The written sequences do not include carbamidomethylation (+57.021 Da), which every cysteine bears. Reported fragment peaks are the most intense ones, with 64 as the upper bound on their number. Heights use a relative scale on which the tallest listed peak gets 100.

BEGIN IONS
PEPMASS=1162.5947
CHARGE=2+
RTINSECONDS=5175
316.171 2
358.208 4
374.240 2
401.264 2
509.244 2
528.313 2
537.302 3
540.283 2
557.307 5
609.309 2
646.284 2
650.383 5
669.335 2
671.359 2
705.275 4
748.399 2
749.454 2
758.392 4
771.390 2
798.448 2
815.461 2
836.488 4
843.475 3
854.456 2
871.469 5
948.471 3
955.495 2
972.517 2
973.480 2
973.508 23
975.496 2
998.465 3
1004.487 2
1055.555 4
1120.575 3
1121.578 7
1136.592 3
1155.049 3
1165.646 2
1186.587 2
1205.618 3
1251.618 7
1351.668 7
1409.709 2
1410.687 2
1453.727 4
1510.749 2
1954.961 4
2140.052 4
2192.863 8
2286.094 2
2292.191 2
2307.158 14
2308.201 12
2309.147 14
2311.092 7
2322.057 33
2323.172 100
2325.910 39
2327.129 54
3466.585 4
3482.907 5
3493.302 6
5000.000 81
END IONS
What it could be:
- LAMLQNSLTTMFPQYGGLNPK [99%]
Modifications: none; Chemical formula: C104H166N26O30S2; Monoisotopic mass: 2323.1705 Da; Bond coverage: 14 of 20; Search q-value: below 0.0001; Observed mass: 2323.175 Da
Assigned peaks: 973.51 = y(9), 1351.67 = b(12), 1251.62 = y(11), 557.31 = b(5), 871.47 = b(8), 1453.73 = y(13), 1055.56 = b(10)-H2O, 2140.05 = y(19), 358.21 = y(3), 758.39 = b(7), 948.47 = y(17)++, 1120.58 = y(10), 843.48 = a(8), 748.40 = y(7), 955.50 = b(9)-NH3, 316.17 = b(3), 528.31 = y(5), 1186.59 = b(11)-H2O, 972.52 = b(9), 540.28 = b(5)-NH3, 671.36 = b(6)

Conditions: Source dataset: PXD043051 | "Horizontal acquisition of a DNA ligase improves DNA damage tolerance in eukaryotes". This one is from Adineta vaga. Experimental condition: material: whole animal soluble protein extract. Proteolysis: trypsin. Spectra from timsTOF Pro.